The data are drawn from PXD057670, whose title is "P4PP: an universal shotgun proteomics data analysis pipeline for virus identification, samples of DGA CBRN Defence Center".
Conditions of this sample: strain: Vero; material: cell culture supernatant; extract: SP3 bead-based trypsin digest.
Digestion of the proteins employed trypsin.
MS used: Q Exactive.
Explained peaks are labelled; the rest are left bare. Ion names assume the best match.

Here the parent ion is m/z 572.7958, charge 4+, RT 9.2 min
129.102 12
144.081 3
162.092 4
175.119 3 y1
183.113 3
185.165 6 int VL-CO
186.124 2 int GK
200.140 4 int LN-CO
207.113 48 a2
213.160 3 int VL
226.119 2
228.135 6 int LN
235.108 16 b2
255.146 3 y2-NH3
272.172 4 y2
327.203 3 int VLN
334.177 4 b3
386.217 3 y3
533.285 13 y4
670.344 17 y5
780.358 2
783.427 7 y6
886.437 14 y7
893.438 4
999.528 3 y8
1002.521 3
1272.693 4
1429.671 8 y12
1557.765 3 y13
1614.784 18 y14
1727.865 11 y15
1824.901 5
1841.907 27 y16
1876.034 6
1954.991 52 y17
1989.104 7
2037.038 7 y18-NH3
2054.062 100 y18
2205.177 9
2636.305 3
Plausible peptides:
  SFVLNLGKDSNNLCLHFNPR, 0.99
Mods: none
Elemental formula: C101H158N30O29S
Theoretical neutral mass: 2287.1532 Da
Error: +0.4 ppm
Backbone bonds with an ion: 15 of 19
From protein: Galectin (LGALS1, A0A0D9R4M2)
Location: 30-49
Order not fixed by the main ion series: S1-F2, D9-N12
Probable second peptide in the scan: AVEHLDDLPGALSELSDLHAHKLRVDPVNFK [z=6] - 780.358 b7, 893.438 b8, 1876.034 y16, 1989.104 y17, 2205.177 y19